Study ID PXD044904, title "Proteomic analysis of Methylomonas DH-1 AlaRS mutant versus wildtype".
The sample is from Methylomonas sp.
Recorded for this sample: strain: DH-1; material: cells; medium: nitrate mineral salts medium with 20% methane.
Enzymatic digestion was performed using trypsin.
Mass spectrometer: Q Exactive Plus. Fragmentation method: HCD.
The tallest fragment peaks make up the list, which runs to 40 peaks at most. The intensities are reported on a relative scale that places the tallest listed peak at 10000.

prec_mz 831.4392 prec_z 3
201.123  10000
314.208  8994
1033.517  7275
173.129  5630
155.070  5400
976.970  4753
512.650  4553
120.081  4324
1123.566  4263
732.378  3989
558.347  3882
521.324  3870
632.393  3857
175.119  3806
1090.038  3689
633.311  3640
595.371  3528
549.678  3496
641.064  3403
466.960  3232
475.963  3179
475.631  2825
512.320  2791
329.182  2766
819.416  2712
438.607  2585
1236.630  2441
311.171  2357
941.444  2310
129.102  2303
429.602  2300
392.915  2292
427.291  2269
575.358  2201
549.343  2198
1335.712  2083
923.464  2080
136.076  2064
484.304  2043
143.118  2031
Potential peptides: {"SLLIIAEDVEGEALATLVVNNMR with a sodium ion in place of a proton (+21.982 Da); the site is not settled": 0.40, "anything else": 0.60}
Measured neutral mass: 2491.296 Da
Fragment annotation:
201.123  10000 [b2]
314.208  8994 [b3]
1033.517  7275 [y19^2]
173.129  5630 [a2]
155.070  5400 [unassigned]
976.970  4753 [y18^2]
512.650  4553 [unassigned]
120.081  4324 [unassigned]
1123.566  4263 [unassigned]
732.378  3989 [y6]
558.347  3882 [unassigned]
521.324  3870 [unassigned]
632.393  3857 [unassigned]
175.119  3806 [y1]
1090.038  3689 [y20^2]
633.311  3640 [y5]
595.371  3528 [unassigned]
549.678  3496 [unassigned]
641.064  3403 [unassigned]
466.960  3232 [unassigned]
475.963  3179 [unassigned]
475.631  2825 [unassigned]
512.320  2791 [unassigned]
329.182  2766 [unassigned]
819.416  2712 [y15^2]
438.607  2585 [unassigned]
1236.630  2441 [unassigned]
311.171  2357 [unassigned]
941.444  2310 [y17^2]
129.102  2303 [unassigned]
429.602  2300 [unassigned]
392.915  2292 [unassigned]
427.291  2269 [b4]
575.358  2201 [unassigned]
549.343  2198 [unassigned]
1335.712  2083 [unassigned]
923.464  2080 [unassigned]
136.076  2064 [unassigned]
484.304  2043 [unassigned]
143.118  2031 [unassigned]